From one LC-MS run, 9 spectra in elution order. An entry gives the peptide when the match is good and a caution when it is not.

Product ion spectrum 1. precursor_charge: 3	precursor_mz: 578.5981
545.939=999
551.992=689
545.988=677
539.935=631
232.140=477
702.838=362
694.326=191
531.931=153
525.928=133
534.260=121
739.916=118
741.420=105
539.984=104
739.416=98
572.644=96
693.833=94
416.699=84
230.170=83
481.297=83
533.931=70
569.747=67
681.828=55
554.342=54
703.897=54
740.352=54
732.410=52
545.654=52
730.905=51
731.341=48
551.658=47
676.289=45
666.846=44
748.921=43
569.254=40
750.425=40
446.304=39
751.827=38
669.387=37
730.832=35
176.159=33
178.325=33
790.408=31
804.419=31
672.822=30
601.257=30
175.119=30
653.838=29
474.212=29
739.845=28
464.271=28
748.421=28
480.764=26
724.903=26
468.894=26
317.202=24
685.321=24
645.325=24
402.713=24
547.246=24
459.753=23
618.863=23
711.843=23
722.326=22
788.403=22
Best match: (tmt)-SFS(ph)RDREEADGR, 98%
Mods: a TMT 6/10/11-plex tag on the N-terminus and phosphorylation on S3
Monoisotopic mass: 1732.7733 Da
Bonds covered: 8 of 11
Species: Mus musculus
Marked peaks: y1 175.119; y2 232.140; y5 547.246; y6 676.289; y7(2+) 416.699; y8(2+) 474.212; b1 317.202; b2 464.271; b10(2+) 751.827; b5-98 804.419; b5-98(2+) 402.713; b6-98(2+) 480.764; b9-98(2+) 645.325; b10-98(2+) 702.838; p-98(3+) 545.939; intact tag 230.170

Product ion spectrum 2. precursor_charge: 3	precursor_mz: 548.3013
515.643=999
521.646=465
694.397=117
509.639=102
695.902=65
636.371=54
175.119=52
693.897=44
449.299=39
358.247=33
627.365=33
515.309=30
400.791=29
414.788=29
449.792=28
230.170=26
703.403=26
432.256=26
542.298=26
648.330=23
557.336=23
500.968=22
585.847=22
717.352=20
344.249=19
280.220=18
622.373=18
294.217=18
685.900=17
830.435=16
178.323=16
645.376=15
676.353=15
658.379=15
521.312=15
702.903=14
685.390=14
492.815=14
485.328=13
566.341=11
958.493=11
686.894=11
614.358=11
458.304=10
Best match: (tmt)-K(tmt)QLS(ph)SEGTVR, 95%
Mods: a TMT 6/10/11-plex tag on the N-terminus, a TMT 6/10/11-plex tag on K1 and phosphorylation on S4
Monoisotopic mass: 1641.8857 Da
Bonds covered: 6 of 9
Species: Mus musculus
Marked peaks: y1 175.119; y4 432.256; y6 648.330; b1(2+) 294.217; b2(2+) 358.247; b3(2+) 414.788; y7-98 717.352; y8-98 830.435; y9-98 958.493; b4-98(2+) 449.299; b5-98(2+) 492.815; b6-98(2+) 557.336; b7-98(2+) 585.847; b8-98(2+) 636.371; b8-18(2+) 676.353; b9-98(2+) 685.900; p-98(3+) 515.643; p-18(3+) 542.298; intact tag 230.170

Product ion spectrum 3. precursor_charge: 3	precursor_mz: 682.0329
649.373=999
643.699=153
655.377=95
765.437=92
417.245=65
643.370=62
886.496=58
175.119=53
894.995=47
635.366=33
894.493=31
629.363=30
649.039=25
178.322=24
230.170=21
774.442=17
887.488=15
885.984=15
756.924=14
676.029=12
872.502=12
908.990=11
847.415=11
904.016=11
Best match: (tmt)-S(ph)SLK(tmt)SRSEVDLER, 30% / (tmt)-SS(ph)LK(tmt)SRSEVDLER, 25% / (tmt)-SSLK(tmt)S(ph)RSEVDLER, 25%
Species: Mus musculus
Marked peaks (top candidate): y1 175.119; y3 417.245; y7 847.415; b9(2+) 756.924; b10-98(2+) 765.437; b12-98(2+) 886.496; p-98(3+) 649.373; p-18(3+) 676.029; intact tag 230.170

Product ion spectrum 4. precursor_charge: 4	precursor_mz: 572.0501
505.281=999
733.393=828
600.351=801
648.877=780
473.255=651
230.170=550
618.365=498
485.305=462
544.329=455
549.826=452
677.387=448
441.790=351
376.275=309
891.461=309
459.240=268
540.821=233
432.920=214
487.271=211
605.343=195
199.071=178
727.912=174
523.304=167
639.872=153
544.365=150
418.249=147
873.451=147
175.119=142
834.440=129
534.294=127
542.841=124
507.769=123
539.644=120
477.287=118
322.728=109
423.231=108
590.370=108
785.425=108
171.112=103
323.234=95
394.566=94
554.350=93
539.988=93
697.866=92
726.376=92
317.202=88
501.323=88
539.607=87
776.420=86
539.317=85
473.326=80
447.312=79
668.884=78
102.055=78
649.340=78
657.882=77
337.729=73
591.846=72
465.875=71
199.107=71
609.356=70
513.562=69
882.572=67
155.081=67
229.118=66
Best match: (tmt)-STSIDTGPTESPAS(ph)LK(tmt)R, 95%
Mods: a TMT 6/10/11-plex tag on the N-terminus, phosphorylation on S14 and a TMT 6/10/11-plex tag on K16
Monoisotopic mass: 2284.1718 Da
Bonds covered: 11 of 16
Species: Mus musculus
Marked peaks: y1 175.119; y3(2+) 323.234; y7(2+) 534.294; y9(2+) 649.340; y10(2+) 697.866; y11(2+) 726.376; b1 317.202; b2 418.249; b3 505.281; b4 618.365; b5 733.393; b6 834.440; b7 891.461; y6-98 882.572; y6-98(2+) 441.790; y7-98(2+) 485.305; y8-98(2+) 549.826; y10-98(2+) 648.877; y11-98(2+) 677.387; y12-98(2+) 727.912; y13-98(2+) 785.425; b3-18 487.271; b4-18 600.351; b7-18 873.451; a3 477.287; a4 590.370; GP internal 155.081; PT-28 internal 171.112; PT internal 199.107; ID internal 229.118; Imm-E 102.055; intact tag 230.170

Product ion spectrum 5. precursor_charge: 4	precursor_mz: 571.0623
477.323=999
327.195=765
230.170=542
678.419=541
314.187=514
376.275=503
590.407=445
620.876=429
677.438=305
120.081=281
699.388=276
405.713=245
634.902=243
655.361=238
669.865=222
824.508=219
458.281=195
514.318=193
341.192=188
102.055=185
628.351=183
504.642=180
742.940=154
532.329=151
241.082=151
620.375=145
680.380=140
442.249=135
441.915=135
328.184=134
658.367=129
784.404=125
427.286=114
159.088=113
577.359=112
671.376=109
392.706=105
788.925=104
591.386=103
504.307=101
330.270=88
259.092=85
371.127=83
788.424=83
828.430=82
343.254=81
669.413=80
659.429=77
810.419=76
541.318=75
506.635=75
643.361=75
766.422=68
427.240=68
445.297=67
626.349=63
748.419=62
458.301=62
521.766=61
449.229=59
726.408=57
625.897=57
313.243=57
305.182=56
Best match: (tmt)-IDT(ph)SAESSK(tmt)FSLTK(tmt), 70% / (tmt)-IDTS(ph)AESSK(tmt)FSLTK(tmt), 30%
Species: Mus musculus
Marked peaks (top candidate): y1 376.275; y2 477.323; y3 590.407; y4 677.438; y5 824.508; y6(2+) 591.386; y7(2+) 634.902; y8(2+) 678.419; y9(2+) 742.940; b1 343.254; b2 458.281; y4-18 659.429; y7-18(2+) 625.897; y8-18(2+) 669.413; b3-98 541.318; b4-98 628.351; b5-98 699.388; b6-98 828.430; b9-98(2+) 680.380; SK(tmt)-18 internal 427.286; SK(tmt) internal 445.297; SSK(tmt)-18 internal 514.318; SSK(tmt) internal 532.329; Imm-E 102.055; Imm-F 120.081; intact tag 230.170

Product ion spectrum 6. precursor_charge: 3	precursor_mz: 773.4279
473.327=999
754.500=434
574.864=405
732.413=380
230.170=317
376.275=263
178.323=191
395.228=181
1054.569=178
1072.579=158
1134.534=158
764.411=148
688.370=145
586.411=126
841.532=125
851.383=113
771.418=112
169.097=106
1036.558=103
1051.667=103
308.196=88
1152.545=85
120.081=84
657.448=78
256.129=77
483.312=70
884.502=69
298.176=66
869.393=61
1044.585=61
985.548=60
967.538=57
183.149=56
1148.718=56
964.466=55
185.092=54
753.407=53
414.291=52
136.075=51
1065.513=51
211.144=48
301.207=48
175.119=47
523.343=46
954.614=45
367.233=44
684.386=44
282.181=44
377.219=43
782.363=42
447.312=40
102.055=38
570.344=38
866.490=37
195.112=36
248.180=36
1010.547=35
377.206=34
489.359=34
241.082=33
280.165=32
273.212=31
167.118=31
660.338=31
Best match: (tmt)-ALS(ph)SGGSITSPPLSPALPK(tmt), 75% / (tmt)-ALSS(ph)GGSITSPPLSPALPK(tmt), 25%
Species: Mus musculus
Marked peaks (top candidate): y1 376.275; y2 473.327; y3 586.411; y4 657.448; y5 754.500; y6 841.532; y7 954.614; y8 1051.667; y9 1148.718; y9(2+) 574.864; b1 301.207; b2 414.291; b6 782.363; b7 869.393; b3-98 483.312; b4-98 570.344; b6-98 684.386; b7-98 771.418; b7-18 851.383; b8-98 884.502; b8-18 964.466; b9-98 985.548; b9-18 1065.513; b10-98 1072.579; b10-18 1152.545; a1 273.212; PP-28 internal 167.118; PA internal 169.097; PL-28 internal 183.149; SP internal 185.092; PP internal 195.112; PL internal 211.144; SPA internal 256.129; PLS-18 internal 280.165; PAL internal 282.181; PLS internal 298.176; PPL internal 308.196; SPPL internal 395.228; intact tag 230.170

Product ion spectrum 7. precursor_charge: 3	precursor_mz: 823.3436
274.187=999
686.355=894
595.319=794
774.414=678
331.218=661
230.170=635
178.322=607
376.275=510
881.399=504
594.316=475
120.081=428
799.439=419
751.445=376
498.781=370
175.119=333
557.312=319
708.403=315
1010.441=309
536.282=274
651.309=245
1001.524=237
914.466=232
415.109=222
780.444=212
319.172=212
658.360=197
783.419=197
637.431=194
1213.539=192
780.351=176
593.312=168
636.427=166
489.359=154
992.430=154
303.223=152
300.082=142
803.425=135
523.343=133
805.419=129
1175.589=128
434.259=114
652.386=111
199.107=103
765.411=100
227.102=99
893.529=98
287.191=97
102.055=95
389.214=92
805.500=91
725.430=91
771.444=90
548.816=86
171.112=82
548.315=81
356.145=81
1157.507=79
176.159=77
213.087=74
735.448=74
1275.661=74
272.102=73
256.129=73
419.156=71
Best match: (tmt)-TPEELDDS(ph)DFETEDFDVR, 99%
Mods: a TMT 6/10/11-plex tag on the N-terminus and phosphorylation on S8
Monoisotopic mass: 2467.0155 Da
Bonds covered: 14 of 17
Species: Mus musculus
Marked peaks: y1 175.119; y2 274.187; y3 389.214; y4 536.282; y5 651.309; y6 780.351; y7 881.399; y8 1010.441; y9 1157.507; b1 331.218; b3 557.312; b4 686.355; b5 799.439; b6 914.466; y8-18 992.430; b9-98 1213.539; a1 303.223; a4 658.360; a5 771.444; PE-28 internal 199.107; PE internal 227.102; PEE internal 356.145; Imm-E 102.055; Imm-F 120.081; intact tag 230.170

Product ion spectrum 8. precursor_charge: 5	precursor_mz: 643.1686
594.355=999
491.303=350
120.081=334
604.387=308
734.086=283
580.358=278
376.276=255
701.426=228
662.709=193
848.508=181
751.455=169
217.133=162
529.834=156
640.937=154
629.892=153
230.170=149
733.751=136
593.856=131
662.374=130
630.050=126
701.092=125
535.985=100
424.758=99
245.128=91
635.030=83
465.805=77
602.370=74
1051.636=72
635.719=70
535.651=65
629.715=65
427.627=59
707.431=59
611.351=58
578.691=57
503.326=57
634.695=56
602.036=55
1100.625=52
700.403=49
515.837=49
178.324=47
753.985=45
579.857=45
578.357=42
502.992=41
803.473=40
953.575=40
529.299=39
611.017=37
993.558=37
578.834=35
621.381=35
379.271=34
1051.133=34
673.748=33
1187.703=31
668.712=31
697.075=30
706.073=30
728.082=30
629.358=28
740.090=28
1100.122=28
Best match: (tmt)-VAK(tmt)PK(tmt)S(ph)PEPEATLTFPFLDK(tmt), 99%
Mods: a TMT 6/10/11-plex tag on the N-terminus, a TMT 6/10/11-plex tag on K3, a TMT 6/10/11-plex tag on K5, phosphorylation on S6 and a TMT 6/10/11-plex tag on K20
Monoisotopic mass: 3210.8117 Da
Bonds covered: 10 of 19
Species: Mus musculus
Marked peaks: y1 376.276; y2 491.303; y3 604.387; y4 751.455; y5 848.508; y5(2+) 424.758; b3(2+) 379.271; b8(3+) 535.651; b10(3+) 611.017; b11(3+) 634.695; b13(3+) 706.073; b6-98(2+) 640.937; b8-98(2+) 753.985; b12-17(2+) 993.558; b14-18(2+) 1100.122; b14-17(2+) 1100.625; Imm-F 120.081; intact tag 230.170; b8(3+) iso1 535.985; b10(3+) iso1 611.351; b11(3+) iso1 635.030

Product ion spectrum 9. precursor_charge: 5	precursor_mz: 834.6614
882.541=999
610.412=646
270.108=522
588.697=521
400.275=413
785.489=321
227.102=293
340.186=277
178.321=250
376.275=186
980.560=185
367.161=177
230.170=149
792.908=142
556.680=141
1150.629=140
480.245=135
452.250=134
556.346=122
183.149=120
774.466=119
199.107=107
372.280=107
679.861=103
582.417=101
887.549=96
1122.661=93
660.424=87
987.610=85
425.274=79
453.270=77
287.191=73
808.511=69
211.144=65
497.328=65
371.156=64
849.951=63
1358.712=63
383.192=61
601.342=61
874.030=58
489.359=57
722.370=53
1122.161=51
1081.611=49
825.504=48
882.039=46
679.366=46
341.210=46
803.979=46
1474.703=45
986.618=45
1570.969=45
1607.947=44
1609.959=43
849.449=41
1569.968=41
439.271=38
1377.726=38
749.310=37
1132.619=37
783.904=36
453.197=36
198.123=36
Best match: (tmt)-GIPLPTGDTS(ph)PEPELLPGDPLPPPK(tmt)EVINGNIK(tmt), 98%
Mods: a TMT 6/10/11-plex tag on the N-terminus, phosphorylation on S10, a TMT 6/10/11-plex tag on K25 and a TMT 6/10/11-plex tag on K33
Monoisotopic mass: 4168.2681 Da
Bonds covered: 19 of 32
Species: Mus musculus
Marked peaks: y1 376.275; y2 489.359; y4 660.424; y5 774.466; y6 887.549; y7 986.618; y10 1569.968; y10(2+) 785.489; y11(3+) 556.346; y12(2+) 882.541; y12(3+) 588.697; y14(2+) 987.610; y17(2+) 1122.161; b1 287.191; b2 400.275; b3 497.328; b4 610.412; b6 808.511; b8 980.560; b9 1081.611; b12 1474.703; y11-17(2+) 825.504; y12-17(2+) 874.030; b10-98 1150.629; a2 372.280; a4 582.417; IP-28 internal 183.149; PT internal 199.107; IP internal 211.144; PE internal 227.102; PGD internal 270.108; PEL internal 340.186; PGDP internal 367.161; PTGD internal 371.156; LPGD internal 383.192; PEPE internal 453.197; PELL internal 453.270; PGDPL internal 480.245; PEPELL internal 679.366; intact tag 230.170; y11(3+) iso1 556.680; y17(2+) iso1 1122.661; y10 iso1 1570.969

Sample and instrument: Source species: Mus musculus. Digestion protease: trypsin. The experiment used Orbitrap Fusion Lumos as its mass spectrometer.